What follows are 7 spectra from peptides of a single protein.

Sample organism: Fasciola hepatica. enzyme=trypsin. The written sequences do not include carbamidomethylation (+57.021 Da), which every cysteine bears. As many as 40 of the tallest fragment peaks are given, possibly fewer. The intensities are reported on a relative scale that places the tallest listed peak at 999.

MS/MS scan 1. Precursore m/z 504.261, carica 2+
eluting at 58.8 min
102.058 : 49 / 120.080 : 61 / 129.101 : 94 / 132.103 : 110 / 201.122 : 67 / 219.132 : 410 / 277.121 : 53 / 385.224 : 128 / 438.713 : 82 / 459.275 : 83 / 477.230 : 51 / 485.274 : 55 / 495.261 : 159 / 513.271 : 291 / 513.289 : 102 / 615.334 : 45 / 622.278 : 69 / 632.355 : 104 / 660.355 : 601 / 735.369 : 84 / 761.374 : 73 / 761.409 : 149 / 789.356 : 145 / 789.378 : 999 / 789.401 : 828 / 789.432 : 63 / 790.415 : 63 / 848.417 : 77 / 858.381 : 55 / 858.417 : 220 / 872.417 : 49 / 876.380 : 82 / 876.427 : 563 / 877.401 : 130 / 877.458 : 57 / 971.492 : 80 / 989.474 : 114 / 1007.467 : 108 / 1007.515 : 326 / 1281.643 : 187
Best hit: RVEQFESL - very high
Marked peaks: {"120.080": "immonium F", "132.103": "y1", "201.122": "y2-H2O", "219.132": "y2", "277.121": "internal-FE", "385.224": "b3", "438.713": "b7++", "477.230": "y4-H2O", "495.261": "p-H2O++", "513.271": "b4", "632.355": "a5", "660.355": "b5", "789.378": "b6", "858.417": "b7-H2O", "876.427": "b7", "1007.515": "p"}

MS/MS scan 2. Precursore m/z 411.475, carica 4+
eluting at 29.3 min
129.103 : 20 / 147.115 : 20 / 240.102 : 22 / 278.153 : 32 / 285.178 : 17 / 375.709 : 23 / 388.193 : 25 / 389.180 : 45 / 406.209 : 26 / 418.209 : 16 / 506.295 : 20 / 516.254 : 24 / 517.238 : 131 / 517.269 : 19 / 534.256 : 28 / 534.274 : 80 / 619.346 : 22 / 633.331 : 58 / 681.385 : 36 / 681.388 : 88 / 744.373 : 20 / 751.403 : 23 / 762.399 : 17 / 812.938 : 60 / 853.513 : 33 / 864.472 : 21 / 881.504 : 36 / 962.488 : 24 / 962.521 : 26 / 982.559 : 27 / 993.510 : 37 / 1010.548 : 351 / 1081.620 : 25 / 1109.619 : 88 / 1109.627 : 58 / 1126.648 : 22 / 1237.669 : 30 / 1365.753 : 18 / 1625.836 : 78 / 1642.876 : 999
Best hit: RRRPDSIEVQQMK - very high
Marked peaks: {"129.103": "y1-H2O", "147.115": "y1", "278.153": "y2", "375.709": "b6-H2O++", "389.180": "y3-NH3", "406.209": "y3", "517.238": "y4-NH3", "534.274": "y4", "619.346": "b10++", "633.331": "y5", "681.388": "b5", "744.373": "y6-H2O", "751.403": "b6-NH3", "853.513": "a7", "864.472": "b7-NH3", "881.504": "b7", "962.488": "y8", "982.559": "a8", "993.510": "b8-NH3", "1010.548": "b8", "1081.620": "a9", "1109.619": "b9", "1237.669": "b10", "1365.753": "b11", "1642.876": "p"}

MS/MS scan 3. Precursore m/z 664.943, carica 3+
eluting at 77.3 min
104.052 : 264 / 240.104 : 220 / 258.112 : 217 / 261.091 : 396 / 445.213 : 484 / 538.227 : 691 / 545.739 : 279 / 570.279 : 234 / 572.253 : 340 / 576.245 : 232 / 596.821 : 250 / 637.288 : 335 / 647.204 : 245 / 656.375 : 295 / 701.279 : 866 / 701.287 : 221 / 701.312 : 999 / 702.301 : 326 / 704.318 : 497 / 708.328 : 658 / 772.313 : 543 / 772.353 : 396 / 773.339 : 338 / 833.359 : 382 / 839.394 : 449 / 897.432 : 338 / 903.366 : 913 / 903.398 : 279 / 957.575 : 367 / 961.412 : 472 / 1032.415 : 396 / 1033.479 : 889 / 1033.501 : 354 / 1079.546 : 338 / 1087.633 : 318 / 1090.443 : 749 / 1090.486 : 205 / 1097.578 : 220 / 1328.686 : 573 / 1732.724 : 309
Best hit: MELAMQEQEMAYEM[+15.9949]SR - very high
Marked peaks: {"104.052": "immonium M", "261.091": "b2", "445.213": "b4", "538.227": "y4", "576.245": "b5", "701.287": "y5", "704.318": "b6", "708.328": "y6-CH4SO", "833.359": "b7", "903.366": "y7", "961.412": "b8", "1032.415": "y8", "1090.443": "b9", "1732.724": "y14"}

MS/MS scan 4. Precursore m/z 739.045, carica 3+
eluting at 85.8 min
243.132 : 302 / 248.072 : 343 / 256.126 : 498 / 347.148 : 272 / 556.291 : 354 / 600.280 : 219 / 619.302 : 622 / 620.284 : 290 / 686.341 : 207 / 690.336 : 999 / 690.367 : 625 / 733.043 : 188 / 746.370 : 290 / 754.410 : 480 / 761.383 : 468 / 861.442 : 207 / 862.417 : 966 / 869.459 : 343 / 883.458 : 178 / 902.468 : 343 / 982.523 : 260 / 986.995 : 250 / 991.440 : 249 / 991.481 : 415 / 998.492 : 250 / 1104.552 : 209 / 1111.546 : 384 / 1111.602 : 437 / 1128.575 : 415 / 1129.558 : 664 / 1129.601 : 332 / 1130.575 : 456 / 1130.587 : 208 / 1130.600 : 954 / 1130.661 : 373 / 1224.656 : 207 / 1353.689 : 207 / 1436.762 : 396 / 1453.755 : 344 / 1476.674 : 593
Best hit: LEEVNRQLELETAASLEDR - very high
Marked peaks: {"243.132": "b2", "556.291": "b9++", "619.302": "y5", "690.336": "y6", "733.043": "p-H2O+++", "761.383": "y7", "862.417": "y8", "869.459": "b7", "982.523": "b8", "986.995": "y17++", "991.481": "y9", "1104.552": "y10", "1224.656": "b10", "1353.689": "b11", "1436.762": "b12-H2O"}

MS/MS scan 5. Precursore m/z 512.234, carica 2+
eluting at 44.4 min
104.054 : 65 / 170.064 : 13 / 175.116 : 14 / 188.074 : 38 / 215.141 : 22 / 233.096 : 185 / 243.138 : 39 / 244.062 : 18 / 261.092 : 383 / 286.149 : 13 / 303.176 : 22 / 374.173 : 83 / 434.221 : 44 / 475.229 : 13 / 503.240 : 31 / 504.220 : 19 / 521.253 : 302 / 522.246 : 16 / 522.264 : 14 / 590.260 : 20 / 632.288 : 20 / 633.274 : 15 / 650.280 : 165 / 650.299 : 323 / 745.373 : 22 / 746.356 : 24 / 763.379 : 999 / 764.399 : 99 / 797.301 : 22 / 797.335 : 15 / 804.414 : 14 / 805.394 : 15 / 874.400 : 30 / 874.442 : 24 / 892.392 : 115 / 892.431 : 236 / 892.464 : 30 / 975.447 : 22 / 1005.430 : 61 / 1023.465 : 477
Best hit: MELESMQR - very high
Marked peaks: {"104.054": "immonium M", "175.116": "y1", "233.096": "a2", "261.092": "b2", "286.149": "y2-NH3", "303.176": "y2", "374.173": "b3", "434.221": "y3", "503.240": "y4-H2O", "504.220": "y4-NH3", "521.253": "y4", "590.260": "b5", "632.288": "y5-H2O", "633.274": "y5-NH3", "650.299": "y5", "745.373": "y6-H2O", "746.356": "y6-NH3", "763.379": "y6", "874.400": "y7-H2O", "892.431": "y7", "1023.465": "p"}

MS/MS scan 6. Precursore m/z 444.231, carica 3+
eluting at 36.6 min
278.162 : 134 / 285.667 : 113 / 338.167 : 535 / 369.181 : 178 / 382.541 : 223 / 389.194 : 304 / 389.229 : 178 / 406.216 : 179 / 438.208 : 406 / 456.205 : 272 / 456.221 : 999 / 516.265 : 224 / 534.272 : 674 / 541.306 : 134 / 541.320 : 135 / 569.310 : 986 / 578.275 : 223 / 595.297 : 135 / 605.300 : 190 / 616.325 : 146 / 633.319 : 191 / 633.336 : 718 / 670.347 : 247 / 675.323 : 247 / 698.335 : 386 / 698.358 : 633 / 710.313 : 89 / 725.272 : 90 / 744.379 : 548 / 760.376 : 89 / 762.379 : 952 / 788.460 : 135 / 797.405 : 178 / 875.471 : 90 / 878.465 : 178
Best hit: RPDSIEVQQMK - very high
Marked peaks: {"369.181": "b3", "406.216": "y3", "438.208": "b4-H2O", "456.221": "b4", "516.265": "y4-H2O", "534.272": "y4", "569.310": "b5", "616.325": "y5-NH3", "633.336": "y5", "698.358": "b6", "744.379": "y6-H2O", "762.379": "y6", "797.405": "b7", "875.471": "y7"}

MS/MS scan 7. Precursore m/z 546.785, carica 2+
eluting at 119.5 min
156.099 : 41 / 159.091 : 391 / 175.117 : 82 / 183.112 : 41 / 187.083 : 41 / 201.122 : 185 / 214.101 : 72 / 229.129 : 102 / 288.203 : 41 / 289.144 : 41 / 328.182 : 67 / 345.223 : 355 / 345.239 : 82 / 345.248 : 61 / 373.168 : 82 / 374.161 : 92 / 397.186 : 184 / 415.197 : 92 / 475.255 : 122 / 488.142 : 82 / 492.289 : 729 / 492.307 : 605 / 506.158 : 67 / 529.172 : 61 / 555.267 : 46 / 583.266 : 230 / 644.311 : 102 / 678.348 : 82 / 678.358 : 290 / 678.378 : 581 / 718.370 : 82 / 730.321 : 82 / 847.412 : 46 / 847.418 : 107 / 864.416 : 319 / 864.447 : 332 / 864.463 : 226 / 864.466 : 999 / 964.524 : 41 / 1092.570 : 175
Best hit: EVWWFGLR - very high
Marked peaks: {"159.091": "immonium W", "175.117": "y1", "201.122": "a2", "288.203": "y2", "345.223": "y3", "397.186": "b3-H2O", "415.197": "b3", "492.289": "y4", "583.266": "b4-H2O", "678.378": "y5", "730.321": "b5-H2O", "847.418": "y6-NH3", "864.447": "y6"}

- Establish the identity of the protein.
  Merlin/moesin/ezrin/radixin (D915_005937, A0A4E0RBC1).

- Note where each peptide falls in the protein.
  EVWWFGLR (42-49), RRRPDSIEVQQMK (218-230), RPDSIEVQQMK (220-230), MELAMQEQEMAYEMSR (264-279), MELESMQR (304-311), LEEVNRQLELETAASLEDR (313-331), RVEQFESL (465-472).

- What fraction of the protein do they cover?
  72 of 472 residues, which is 15%.